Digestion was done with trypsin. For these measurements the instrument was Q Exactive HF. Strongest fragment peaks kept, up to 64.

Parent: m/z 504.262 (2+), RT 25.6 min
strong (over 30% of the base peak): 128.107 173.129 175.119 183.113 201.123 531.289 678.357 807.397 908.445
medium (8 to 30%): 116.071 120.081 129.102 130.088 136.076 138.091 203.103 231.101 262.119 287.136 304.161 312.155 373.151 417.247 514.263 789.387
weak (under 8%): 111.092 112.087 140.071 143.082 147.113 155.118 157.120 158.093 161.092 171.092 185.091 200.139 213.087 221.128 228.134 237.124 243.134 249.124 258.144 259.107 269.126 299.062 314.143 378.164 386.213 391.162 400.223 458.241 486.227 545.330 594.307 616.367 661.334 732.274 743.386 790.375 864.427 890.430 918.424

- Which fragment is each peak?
  175.12 -> y1, 304.16 -> y2, 417.25 -> y3, 531.29 -> y4, 678.36 -> y5, 807.40 -> y6, 908.45 -> y7, 201.12 -> b2, 158.09 -> y1-17, 287.14 -> y2-17, 400.22 -> y3-17, 514.26 -> y4-17, 661.33 -> y5-17, 789.39 -> y6-18, 790.38 -> y6-17, 890.43 -> y7-18, 183.11 -> b2-18, 312.16 -> b3-18, 173.13 -> a2, 200.14 -> int. NI-28, 228.13 -> int. NI, 243.13 -> int. IE, 262.12 -> int. FN, 373.15 -> int. EFN-18, 378.16 -> int. TEF, 391.16 -> int. EFN, 112.09 -> immonium R-17, 120.08 -> immonium F

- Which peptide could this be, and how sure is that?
  1) VTEFNIER (confident, 99%)

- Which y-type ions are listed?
  y1, y2, y3, y4, y5, y6 and y7.